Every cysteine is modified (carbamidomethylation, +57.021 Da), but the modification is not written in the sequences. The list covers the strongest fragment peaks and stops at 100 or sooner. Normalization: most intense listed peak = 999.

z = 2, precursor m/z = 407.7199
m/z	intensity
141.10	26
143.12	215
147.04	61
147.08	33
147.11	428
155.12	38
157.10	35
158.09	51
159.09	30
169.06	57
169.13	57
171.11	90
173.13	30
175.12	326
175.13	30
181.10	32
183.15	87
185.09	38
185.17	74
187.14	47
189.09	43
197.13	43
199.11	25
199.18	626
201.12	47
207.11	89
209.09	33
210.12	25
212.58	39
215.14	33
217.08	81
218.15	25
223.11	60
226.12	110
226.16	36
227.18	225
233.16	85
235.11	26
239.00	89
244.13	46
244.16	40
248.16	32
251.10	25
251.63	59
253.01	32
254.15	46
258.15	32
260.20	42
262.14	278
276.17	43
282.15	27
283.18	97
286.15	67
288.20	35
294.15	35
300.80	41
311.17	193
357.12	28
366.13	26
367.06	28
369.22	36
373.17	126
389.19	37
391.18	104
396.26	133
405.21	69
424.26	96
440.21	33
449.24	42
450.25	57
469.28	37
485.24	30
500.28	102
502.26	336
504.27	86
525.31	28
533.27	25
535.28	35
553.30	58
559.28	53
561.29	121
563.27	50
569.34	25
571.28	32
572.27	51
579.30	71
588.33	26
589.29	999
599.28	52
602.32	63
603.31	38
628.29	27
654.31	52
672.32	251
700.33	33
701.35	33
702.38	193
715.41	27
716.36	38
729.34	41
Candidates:
1. GIT(-h2o)GIEDK: very likely
PTMs: dehydration on T3
Elemental formula: C35H59N9O13
Matched intensity: 26%
Backbone bonds with an ion: 6 of 7
Source protein: Transketolase (Tkt, P50137)
Residues: 247-254
Protein's organism: Rattus norvegicus
Measured neutral mass: 813.425 Da
Fragment ions: 147.11 y1, 262.14 y2, 143.12 a2, 311.17 b4, 396.26 a5, 373.17 y3-18, 561.29 y5, 391.18 y3, 283.18 a4, 424.26 b5, 171.11 b2, 504.27 y4, 553.30 b6, 254.15 b3, 244.13 y2-18, 226.16 a3, 525.31 a6

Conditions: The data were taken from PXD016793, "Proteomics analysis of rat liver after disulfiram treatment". The sample was prepared from Rattus norvegicus. Conditions of this sample: strain: Sprague-Dawley; material: liver; treatment: disulfiram; dose: 100 mg/kg body weight; medium: standard diet; time: 12 weeks. Digest: trypsin. Instrument: Q Exactive; fragmentation: HCD.